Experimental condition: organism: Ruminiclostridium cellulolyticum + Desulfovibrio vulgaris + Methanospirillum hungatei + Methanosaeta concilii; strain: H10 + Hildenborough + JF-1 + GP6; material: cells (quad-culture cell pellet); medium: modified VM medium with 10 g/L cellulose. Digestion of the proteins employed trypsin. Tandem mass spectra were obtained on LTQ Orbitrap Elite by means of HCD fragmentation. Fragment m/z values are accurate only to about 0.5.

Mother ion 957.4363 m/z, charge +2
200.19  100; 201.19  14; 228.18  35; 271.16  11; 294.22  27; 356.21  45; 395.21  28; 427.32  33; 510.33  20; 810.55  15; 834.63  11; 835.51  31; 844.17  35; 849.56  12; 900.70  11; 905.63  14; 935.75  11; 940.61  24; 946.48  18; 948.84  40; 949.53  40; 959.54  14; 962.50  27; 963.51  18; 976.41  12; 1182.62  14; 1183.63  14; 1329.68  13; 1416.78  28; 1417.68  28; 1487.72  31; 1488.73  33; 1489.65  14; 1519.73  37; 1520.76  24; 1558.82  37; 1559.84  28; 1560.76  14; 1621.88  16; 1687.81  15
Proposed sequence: NIQAASFGYPGFEDTFK, carrying a sodium ion in place of a proton (+21.982 Da) at an undetermined site
Confidence: 0.90
Other contenders: none
Source protein: Extracellular solute-binding protein family 1 (Ccel_0145, B8I4H9) | Organism: Ruminiclostridium cellulolyticum | Neutral mass: 1912.858 Da
Peak labels:
m/z 200.19: a2
m/z 228.18: b2
m/z 294.22: y2
m/z 356.21: b3
m/z 395.21: y3
m/z 427.32: b4
m/z 510.33: y4
m/z 844.17: y15++
m/z 900.70: y16++
m/z 948.84: parent-H2O++
m/z 962.50: y8
m/z 963.51: y8 M+1
m/z 1182.62: y10
m/z 1329.68: y11
m/z 1416.78: y12
m/z 1417.68: y12 M+1
m/z 1487.72: y13
m/z 1488.73: y13 M+1
m/z 1519.73: b14
m/z 1520.76: b14 M+1
m/z 1558.82: y14
m/z 1559.84: y14 M+1